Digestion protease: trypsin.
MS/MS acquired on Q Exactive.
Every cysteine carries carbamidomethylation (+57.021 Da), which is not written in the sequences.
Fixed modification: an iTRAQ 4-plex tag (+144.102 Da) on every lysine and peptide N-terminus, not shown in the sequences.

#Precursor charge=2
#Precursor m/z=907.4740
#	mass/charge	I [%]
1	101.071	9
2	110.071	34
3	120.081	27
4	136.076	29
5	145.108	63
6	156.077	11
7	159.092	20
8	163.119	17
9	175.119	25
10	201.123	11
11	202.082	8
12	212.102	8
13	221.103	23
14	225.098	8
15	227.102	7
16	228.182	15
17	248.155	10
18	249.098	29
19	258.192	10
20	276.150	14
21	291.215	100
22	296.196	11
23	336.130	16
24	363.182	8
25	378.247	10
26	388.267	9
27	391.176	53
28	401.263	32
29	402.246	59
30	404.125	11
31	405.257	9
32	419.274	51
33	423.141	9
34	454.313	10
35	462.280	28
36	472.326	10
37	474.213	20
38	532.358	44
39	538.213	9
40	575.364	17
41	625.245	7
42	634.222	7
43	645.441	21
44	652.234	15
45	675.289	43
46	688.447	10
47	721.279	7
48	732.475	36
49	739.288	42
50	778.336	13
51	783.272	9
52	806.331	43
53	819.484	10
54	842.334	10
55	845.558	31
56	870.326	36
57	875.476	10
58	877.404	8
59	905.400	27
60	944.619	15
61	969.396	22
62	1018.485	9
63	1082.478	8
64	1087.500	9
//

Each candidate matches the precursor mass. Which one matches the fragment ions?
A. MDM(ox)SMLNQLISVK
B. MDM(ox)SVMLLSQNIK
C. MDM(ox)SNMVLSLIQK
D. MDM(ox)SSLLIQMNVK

C. A count of matched b and y ions gives 5 for A, 5 for B, 15 for C and 5 for D.

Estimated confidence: near certain, 99%
Marked peaks: y1 at 291.215 | y2 at 419.274 | y3 at 532.358 | y4 at 645.441 | y5 at 732.475 | y6 at 845.558 | y7 at 944.619 | b1 at 276.150 | b2 at 391.176 | b3 at 538.213 | b4 at 625.245 | b5 at 739.288 | b6 at 870.326 | b7 at 969.396 | b8 at 1082.478 | y2-H2O at 401.263 | y2-NH3 at 402.246 | b3-CH4SO at 474.213 | b5-CH4SO at 675.289 | b5-H2O at 721.279 | b6-CH4SO at 806.331 | b7-CH4SO at 905.400 | b8-CH4SO at 1018.485 | a1 at 248.155 | a2 at 363.182 | a6 at 842.334 | prec-CH4SO++ at 875.476 | int(LS) at 201.123 | int(SN) at 202.082 | Q immonium at 101.071 | intact tag at 145.108